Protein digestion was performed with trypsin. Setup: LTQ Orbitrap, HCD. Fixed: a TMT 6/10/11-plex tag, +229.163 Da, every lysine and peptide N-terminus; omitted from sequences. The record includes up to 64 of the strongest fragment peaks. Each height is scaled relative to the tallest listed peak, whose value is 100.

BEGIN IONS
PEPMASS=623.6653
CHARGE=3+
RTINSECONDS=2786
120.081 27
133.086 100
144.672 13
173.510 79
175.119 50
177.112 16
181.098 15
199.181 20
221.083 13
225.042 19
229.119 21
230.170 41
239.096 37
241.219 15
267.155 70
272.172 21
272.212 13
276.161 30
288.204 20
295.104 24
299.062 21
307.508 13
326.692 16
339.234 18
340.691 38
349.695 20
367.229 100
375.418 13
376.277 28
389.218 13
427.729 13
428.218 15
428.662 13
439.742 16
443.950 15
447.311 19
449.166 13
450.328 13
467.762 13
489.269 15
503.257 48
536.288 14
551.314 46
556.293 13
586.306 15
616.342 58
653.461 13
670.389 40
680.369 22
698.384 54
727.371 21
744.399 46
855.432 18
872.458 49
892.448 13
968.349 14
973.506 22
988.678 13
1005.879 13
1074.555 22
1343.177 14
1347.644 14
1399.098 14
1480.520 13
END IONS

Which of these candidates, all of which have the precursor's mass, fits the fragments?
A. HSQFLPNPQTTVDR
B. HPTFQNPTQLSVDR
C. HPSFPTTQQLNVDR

C, which is HPSFPTTQQLNVDR. A count of matched b and y ions gives 3 for A, 3 for B and 14 for C.

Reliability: high
Peak identities: 120.081 (immonium F); 175.119 (y1); 230.170 (cleaved tag); 267.155 (b3-H2O++); 276.161 (b3++); 339.234 (a1); 340.691 (b4-H2O++); 349.695 (b4++); 367.229 (b1); 389.218 (y3); 427.729 (y7-H2O++); 428.218 (y7-NH3++); 439.742 (b6-H2O++); 503.257 (y4); 551.314 (b3); 586.306 (y10++); 616.342 (y5); 670.389 (a4); 680.369 (b4-H2O); 698.384 (b4); 727.371 (y6-NH3); 744.399 (y6); 855.432 (y7-NH3); 872.458 (y7); 973.506 (y8); 1074.555 (y9)